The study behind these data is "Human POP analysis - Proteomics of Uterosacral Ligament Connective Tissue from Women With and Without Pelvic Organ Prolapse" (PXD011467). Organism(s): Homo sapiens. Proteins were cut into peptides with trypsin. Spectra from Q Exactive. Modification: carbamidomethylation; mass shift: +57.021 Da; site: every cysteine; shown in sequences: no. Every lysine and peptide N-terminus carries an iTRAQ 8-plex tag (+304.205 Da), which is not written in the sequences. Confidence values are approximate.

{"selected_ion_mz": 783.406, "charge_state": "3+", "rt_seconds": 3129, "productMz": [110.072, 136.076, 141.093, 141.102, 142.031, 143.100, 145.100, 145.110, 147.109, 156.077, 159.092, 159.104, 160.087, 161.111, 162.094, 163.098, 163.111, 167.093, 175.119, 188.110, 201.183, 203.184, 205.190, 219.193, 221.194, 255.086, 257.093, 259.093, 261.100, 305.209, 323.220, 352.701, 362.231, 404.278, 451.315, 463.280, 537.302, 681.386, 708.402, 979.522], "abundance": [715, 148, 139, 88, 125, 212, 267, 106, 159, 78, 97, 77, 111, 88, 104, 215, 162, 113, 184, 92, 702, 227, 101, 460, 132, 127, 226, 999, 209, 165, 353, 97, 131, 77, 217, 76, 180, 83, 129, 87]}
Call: RQDQLQLLMEEQDLER
Probability: 0.60
Not ruled out: something unlisted (confidence 0.40)
Observed mass: 2347.196 Da
Assignments:
175.119 y1
537.302 b6^2+
352.701 b3^2+